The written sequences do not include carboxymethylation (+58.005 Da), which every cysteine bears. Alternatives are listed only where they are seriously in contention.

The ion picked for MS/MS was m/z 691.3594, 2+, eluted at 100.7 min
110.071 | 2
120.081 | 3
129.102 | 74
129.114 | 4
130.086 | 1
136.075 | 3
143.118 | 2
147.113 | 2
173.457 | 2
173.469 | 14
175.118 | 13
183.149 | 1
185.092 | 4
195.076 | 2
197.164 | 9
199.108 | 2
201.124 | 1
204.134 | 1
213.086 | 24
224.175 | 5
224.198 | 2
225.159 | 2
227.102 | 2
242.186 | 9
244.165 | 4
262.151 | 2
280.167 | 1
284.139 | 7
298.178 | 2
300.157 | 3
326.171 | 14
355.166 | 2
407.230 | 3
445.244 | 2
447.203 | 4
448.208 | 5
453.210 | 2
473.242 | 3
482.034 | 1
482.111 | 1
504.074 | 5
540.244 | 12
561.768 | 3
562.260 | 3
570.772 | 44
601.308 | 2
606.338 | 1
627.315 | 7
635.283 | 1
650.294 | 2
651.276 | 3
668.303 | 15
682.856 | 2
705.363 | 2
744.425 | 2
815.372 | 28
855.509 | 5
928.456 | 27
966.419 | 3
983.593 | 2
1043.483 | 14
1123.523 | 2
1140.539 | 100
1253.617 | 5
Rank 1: KLPDIFQSYDR, probability 0.99
Mods: none; Elemental formula: C63H96N16O19; Calculated mass: 1380.7038 Da; Mass error: +0.3 ppm; Intensity explained: 66%; Cleavages seen: 9 of 10; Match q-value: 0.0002
Fragment matches: imm. F = 120.081 | imm. R = 129.114 | imm. Y = 136.075 | y1 = 175.118 | PD-28 internal = 185.092 | PD internal = 213.086 | b2-18 = 224.175 | b2-17 = 225.159 | b2 = 242.186 | LPD internal = 326.171 | y3 = 453.210 | PDIF internal = 473.242 | y4 = 540.244 | y9-18(2+) = 561.768 | y9-17(2+) = 562.260 | y9(2+) = 570.772 | y10(2+) = 627.315 | y5-18 = 650.294 | y5-17 = 651.276 | y5 = 668.303 | y6 = 815.372 | y7 = 928.456 | y8 = 1043.483 | y9 = 1140.539 | y10 = 1253.617

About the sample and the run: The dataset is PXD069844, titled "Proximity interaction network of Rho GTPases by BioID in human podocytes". The sample under study is from Homo sapiens. Experimental condition: material: immortalized podocytes, streptavidin pulldown; treatment: BioID bait Rac1; genotype: wild type. Proteins were cut into peptides with trypsin. Mass spectrometer: Orbitrap Fusion.